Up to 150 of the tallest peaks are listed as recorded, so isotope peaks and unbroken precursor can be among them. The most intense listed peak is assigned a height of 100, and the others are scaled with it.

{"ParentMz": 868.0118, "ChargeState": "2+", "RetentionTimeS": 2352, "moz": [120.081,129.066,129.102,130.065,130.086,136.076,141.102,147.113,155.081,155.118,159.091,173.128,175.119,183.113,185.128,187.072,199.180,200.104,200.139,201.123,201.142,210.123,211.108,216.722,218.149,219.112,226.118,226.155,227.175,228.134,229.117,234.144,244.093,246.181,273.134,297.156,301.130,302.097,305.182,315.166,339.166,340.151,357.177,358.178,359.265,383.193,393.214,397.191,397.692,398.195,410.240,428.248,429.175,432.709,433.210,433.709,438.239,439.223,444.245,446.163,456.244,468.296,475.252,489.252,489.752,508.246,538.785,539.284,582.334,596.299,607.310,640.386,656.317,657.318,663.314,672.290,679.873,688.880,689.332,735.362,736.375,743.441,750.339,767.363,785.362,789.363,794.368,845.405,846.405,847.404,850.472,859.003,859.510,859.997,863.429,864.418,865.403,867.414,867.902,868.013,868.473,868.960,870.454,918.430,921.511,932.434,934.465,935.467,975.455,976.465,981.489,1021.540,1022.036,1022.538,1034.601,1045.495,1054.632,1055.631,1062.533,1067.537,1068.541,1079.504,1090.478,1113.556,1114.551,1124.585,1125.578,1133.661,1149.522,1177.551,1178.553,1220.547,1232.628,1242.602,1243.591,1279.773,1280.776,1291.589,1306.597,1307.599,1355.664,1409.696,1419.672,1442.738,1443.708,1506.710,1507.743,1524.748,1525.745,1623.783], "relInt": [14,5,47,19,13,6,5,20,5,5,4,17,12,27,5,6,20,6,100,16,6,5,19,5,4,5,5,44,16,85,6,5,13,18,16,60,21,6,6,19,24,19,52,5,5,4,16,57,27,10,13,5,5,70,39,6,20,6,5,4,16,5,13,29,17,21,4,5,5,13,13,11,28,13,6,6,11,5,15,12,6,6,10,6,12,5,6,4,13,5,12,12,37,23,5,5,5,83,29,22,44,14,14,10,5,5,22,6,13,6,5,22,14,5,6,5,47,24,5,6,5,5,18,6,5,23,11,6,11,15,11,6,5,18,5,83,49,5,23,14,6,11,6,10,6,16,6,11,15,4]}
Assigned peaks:
147.113  y1+
246.181  y2+
359.265  y3+
743.441  y8+
1054.632  y11+
1279.773  y13+
640.386  y13++
228.134  b2+
357.177  b3+
456.244  b4+
688.880  b14++
129.102  y1-H2O+
130.086  y1-NH3+
210.123  b2-H2O+
211.108  b2-NH3+
339.166  b3-H2O+
340.151  b3-NH3+
438.239  b4-H2O+
439.223  b4-NH3+
679.873  b14-H2O++
200.139  a2+
428.248  a4+
859.003  precursor-H2O++
868.013  precursor++
201.142  a2+ isotope
358.178  b3+ isotope
1055.631  y11+ isotope
1280.776  y13+ isotope
Call: QVEVPKPTIGAGQALVK
Certainty: high
Modified residues: none | Elemental formula: C78H135N21O23 | Theoretical neutral mass: 1734.0040 Da | Error: +2.9 ppm | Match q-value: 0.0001 | Order not fixed by the main ion series: Q1-V2, P5-K6, P7-I9, G10-A14
Further peaks fit a co-eluting peptide: HYQGAVHALVDGEVGPTTWNHLAK (3+), giving y2+ 218.149, b2+ 301.130, y4+ 468.296, y5+ 582.334, b6+ 656.317, y10+ 1124.585, y14+ 1524.748

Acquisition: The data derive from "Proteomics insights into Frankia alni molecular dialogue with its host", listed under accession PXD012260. This one is from Frankia alni ACN14a. Conditions of this sample: strain: ACN14a. The digesting enzyme was trypsin. Source instrument: Q Exactive.